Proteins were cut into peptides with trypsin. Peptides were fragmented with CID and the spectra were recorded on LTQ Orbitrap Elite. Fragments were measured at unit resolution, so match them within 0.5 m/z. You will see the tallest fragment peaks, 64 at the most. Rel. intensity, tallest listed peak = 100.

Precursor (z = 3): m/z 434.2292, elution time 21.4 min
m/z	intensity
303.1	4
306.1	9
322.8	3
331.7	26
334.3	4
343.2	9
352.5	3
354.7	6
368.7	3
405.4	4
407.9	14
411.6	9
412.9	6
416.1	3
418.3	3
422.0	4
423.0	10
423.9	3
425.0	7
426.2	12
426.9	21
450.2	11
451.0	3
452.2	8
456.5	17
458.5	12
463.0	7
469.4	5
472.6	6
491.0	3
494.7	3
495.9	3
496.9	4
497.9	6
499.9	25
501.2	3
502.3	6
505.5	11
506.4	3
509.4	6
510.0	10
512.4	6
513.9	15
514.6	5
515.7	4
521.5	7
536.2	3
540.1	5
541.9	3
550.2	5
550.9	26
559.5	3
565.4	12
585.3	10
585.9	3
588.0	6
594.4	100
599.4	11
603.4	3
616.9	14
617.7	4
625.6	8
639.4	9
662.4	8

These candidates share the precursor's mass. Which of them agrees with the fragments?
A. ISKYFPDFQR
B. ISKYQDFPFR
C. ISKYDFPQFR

ISKYFPDFQR, labeled A.

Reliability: 0.99
Ion assignments: 303.1 = y2; 331.7 = y5 2+; 426.2 = b7 2+; 450.2 = y3; 499.9 = b8 2+; 550.9 = y8 2+; 565.4 = y4; 594.4 = y9 2+; 639.4 = b5; 662.4 = y5